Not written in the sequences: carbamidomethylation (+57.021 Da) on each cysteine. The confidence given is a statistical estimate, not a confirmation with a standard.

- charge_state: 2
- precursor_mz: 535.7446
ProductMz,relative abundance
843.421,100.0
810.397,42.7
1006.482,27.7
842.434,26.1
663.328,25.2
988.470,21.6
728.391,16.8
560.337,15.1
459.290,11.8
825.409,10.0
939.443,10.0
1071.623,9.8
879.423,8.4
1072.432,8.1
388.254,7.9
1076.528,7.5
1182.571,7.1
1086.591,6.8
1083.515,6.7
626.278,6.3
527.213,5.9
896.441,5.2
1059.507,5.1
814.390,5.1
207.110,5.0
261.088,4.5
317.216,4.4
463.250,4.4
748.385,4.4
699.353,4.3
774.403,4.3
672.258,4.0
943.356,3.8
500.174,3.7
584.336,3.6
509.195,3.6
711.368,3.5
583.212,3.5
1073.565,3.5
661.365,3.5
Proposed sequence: MEFAESQTK (prob. 0.99)
Mods: none; Precursor mass error: -0.3 ppm; Matched intensity: 19%
Annotation: 810.397: y7+, 663.328: y6+, 939.443: y8+, 261.088: b2+, 463.250: y4+

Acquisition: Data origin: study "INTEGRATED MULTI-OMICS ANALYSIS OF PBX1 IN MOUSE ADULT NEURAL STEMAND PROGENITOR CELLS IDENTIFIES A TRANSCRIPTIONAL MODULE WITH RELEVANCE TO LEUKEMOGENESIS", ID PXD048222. Organism: Mus musculus. The peptides result from digestion with trypsin. Mass spectrometer: timsTOF Pro 2. Where isotope peaks gave a fragment's charge, it was converted to its singly charged m/z.